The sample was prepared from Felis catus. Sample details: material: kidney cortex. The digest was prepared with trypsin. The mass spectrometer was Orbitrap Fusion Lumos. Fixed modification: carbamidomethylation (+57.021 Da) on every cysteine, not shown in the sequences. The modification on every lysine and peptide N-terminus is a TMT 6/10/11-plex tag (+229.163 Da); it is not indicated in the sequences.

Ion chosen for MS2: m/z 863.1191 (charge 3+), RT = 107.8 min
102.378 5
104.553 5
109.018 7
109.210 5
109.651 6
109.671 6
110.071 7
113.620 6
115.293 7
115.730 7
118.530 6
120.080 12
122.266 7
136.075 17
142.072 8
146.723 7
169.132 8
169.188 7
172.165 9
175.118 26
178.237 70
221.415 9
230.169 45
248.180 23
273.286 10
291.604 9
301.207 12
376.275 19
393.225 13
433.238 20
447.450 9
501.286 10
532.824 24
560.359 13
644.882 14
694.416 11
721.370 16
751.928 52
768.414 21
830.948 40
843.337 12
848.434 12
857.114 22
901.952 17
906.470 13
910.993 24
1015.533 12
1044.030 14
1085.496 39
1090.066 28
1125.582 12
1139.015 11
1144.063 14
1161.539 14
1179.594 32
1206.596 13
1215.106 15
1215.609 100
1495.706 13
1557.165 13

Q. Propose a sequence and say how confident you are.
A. AAEGARPPLPVVDFGNTQEAYR
Conf.: 99%
Competing matches: none close

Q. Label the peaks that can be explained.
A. 175.118 is y1 | 1085.496 is y9 | 1495.706 is y13 | 901.952 is y16^2+ | 1015.533 is y18^2+ | 1044.030 is y19^2+ | 1144.063 is y21^2+ | 301.207 is b1 | 501.286 is b3 | 393.225 is b6^2+ | 644.882 is b11^2+ | 694.416 is b12^2+ | 751.928 is b13^2+ | 910.993 is b16^2+ | 1090.066 is b19^2+ | 1125.582 is b20^2+ | 768.414 is b6-17 | 433.238 is b7-17^2+ | 857.114 is parent-18^3+ | 120.080 is immonium F | 136.075 is immonium Y | 230.169 is whole tag

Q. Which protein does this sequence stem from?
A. Proline dehydrogenase (LOC101100421, A0ABI8AJQ0), residues 48 to 69.

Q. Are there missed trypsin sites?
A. Zero.

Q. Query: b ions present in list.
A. b1, b3, b6, b11, b12, b13, b16, b19 and b20.

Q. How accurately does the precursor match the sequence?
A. From the calculated m/z, 863.1204, an error of -1.5 ppm follows.